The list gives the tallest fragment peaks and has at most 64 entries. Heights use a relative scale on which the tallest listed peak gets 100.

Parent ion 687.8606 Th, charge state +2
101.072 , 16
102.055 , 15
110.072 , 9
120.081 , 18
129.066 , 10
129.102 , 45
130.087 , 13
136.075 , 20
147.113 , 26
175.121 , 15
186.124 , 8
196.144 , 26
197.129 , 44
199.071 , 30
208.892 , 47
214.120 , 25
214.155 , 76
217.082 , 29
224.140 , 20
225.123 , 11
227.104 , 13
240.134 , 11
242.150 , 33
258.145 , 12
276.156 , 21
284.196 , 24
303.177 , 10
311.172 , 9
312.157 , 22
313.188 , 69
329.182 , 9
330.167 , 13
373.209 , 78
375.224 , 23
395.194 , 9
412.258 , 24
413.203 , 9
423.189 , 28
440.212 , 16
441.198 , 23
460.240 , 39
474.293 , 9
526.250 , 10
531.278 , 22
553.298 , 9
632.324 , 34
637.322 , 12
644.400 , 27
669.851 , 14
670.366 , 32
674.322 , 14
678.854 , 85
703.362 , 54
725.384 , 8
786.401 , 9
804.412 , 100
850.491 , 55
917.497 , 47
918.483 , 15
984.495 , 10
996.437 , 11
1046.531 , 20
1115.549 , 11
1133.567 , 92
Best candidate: QLSELTATASPEK (99%)
PTMs: none | Elemental formula: C58H99N15O23 | Error: +2.1 ppm | Intensity explained: 63% | Bond coverage: 11 of 12 | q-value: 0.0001 | Stretches of unproven order: Q1-L2
Annotation:
101.072 , 16 a1
102.055 , 15 E immonium
110.072 , 9 ?
120.081 , 18 ?
129.066 , 10 ?
129.102 , 45 y1-H2O
130.087 , 13 y1-NH3
136.075 , 20 ?
147.113 , 26 y1
175.121 , 15 ?
186.124 , 8 ?
196.144 , 26 ?
197.129 , 44 ?
199.071 , 30 internal SE-H2O
208.892 , 47 ?
214.120 , 25 ?
214.155 , 76 a2
217.082 , 29 internal SE
224.140 , 20 b2-H2O
225.123 , 11 b2-NH3
227.104 , 13 internal PE
240.134 , 11 ?
242.150 , 33 b2
258.145 , 12 y2-H2O
276.156 , 21 y2
284.196 , 24 ?
303.177 , 10 ?
311.172 , 9 b3-H2O
312.157 , 22 b3-NH3
313.188 , 69 ?
329.182 , 9 b3
330.167 , 13 internal LSE
373.209 , 78 y3
375.224 , 23 ?
395.194 , 9 ?
412.258 , 24 ?
413.203 , 9 ?
423.189 , 28 ?
440.212 , 16 b4-H2O
441.198 , 23 b4-NH3
460.240 , 39 y4
474.293 , 9 ?
526.250 , 10 ?
531.278 , 22 y5
553.298 , 9 b5-H2O
632.324 , 34 y6
637.322 , 12 ?
644.400 , 27 ?
669.851 , 14 ?
670.366 , 32 ?
674.322 , 14 ?
678.854 , 85 prec-H2O++
703.362 , 54 y7
725.384 , 8 b7-H2O
786.401 , 9 y8-H2O
804.412 , 100 y8
850.491 , 55 ?
917.497 , 47 y9
918.483 , 15 ?
984.495 , 10 b10-H2O
996.437 , 11 ?
1046.531 , 20 y10
1115.549 , 11 y11-H2O
1133.567 , 92 y11

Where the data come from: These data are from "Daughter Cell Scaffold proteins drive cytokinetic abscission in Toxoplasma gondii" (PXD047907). Sampled organism(s): Toxoplasma gondii GT1. enzyme=trypsin. The mass spectrometer used for acquisition was Q Exactive.